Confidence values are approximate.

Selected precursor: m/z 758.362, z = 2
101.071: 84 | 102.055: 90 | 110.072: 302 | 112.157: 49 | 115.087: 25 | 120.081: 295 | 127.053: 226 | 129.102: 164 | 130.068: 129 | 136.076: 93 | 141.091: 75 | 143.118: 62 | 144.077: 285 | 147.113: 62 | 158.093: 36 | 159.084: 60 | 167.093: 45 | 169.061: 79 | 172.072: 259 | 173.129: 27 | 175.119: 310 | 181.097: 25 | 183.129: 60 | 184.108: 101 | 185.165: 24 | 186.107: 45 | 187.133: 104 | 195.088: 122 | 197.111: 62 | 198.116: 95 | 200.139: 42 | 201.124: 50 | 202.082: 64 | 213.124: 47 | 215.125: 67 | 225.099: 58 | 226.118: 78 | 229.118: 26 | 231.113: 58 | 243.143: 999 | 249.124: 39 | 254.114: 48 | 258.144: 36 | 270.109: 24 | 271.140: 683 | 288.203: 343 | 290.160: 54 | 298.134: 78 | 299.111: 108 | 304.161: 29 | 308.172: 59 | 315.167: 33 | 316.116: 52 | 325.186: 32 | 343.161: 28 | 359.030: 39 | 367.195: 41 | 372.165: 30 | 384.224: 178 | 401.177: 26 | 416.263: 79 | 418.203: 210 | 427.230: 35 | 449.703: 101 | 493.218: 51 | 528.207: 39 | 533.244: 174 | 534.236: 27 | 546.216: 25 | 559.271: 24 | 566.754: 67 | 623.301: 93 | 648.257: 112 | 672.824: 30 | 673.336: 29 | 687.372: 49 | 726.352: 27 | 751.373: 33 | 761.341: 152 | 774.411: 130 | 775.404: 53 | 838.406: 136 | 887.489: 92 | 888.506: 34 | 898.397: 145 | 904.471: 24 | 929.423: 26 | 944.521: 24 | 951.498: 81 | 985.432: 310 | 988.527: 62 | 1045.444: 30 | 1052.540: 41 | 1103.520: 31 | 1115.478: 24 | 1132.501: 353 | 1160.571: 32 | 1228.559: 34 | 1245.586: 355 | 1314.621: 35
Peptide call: (+57.02)-NVLFSHLDDNER
Conf.: 85%
Alternative assignments: none close
PTMs: carbamidomethylation on the N-terminus | Molecular formula: C64H98N20O23 | Theoretical neutral mass: 1514.7114 Da | Species: Homo sapiens | Residues the ladder does not order: none
What each peak is:
102.055  imm E
110.072  imm H
120.081  imm F
144.077  a1
158.093  y1-17
172.072  b1
175.119  y1
201.124  int LD-28
225.099  int SH
229.118  int LD
243.143  a2
254.114  b2-17
271.140  b2
304.161  y2
367.195  b3-17
372.165  y6-18^2+
384.224  b3
401.177  y3-17
418.203  y3
449.703  y7^2+
493.218  y8^2+
566.754  y9^2+
623.301  y10^2+
648.257  y5
672.824  y11^2+
761.341  y6
898.397  y7
985.432  y8
1115.478  y9-17
1132.501  y9
1228.559  y10-17
1245.586  y10

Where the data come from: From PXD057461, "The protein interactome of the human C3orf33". The sample was prepared from Homo sapiens. Experimental condition: strain: U2OS; material: cells; genotype: stable expression of 3xFlag-tagged C3orf33; treatment: anti-Flag affinity purification; medium: DMEM high glucose with 10% FBS; extract: anti-Flag bead eluate (3xFlag peptide competition). Proteolysis was carried out with trypsin. Instrument: Q Exactive.